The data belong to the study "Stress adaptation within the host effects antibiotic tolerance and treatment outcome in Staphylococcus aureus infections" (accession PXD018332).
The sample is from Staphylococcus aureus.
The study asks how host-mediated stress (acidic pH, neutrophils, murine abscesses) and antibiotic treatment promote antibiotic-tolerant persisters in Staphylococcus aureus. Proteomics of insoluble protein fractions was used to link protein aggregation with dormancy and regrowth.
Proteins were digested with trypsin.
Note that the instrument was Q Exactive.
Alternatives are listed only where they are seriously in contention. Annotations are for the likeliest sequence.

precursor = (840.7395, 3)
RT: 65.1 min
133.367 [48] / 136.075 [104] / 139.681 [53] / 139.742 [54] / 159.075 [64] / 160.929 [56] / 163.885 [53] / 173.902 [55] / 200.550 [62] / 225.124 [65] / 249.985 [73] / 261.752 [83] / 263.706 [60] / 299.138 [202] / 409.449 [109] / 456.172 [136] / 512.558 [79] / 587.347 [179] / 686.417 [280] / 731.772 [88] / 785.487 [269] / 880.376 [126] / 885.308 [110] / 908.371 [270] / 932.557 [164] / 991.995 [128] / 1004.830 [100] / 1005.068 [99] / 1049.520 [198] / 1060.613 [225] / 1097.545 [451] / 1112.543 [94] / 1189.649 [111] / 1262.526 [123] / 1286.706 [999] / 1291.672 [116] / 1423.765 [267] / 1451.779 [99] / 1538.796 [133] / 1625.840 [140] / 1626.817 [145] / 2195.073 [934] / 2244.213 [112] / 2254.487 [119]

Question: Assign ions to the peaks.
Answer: {"136.075": "imm. Y", "299.138": "a(2)", "456.172": "internal PDDQ", "587.347": "y(5)", "686.417": "y(6)", "785.487": "y(7)", "932.557": "y(8)", "1060.613": "y(9)", "1097.545": "y(19)^2+", "1189.649": "y(10)", "1286.706": "y(11)", "1423.765": "y(12)", "1538.796": "y(13)", "1625.840": "y(14)"}

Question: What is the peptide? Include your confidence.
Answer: YYPDDQISDHPEQFVVGEIIR
Probability: 99%
Alternatives: -

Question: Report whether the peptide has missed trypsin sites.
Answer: Count: 0.

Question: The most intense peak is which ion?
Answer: What appears at m/z 1286.706 is y(11), namely the last 11 residues (PEQFVVGEIIR), charge 1+.

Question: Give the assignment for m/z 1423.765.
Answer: The ion y(12) gives the peak at m/z 1423.765; it corresponds to the last 12 residues (HPEQFVVGEIIR), charge 1+.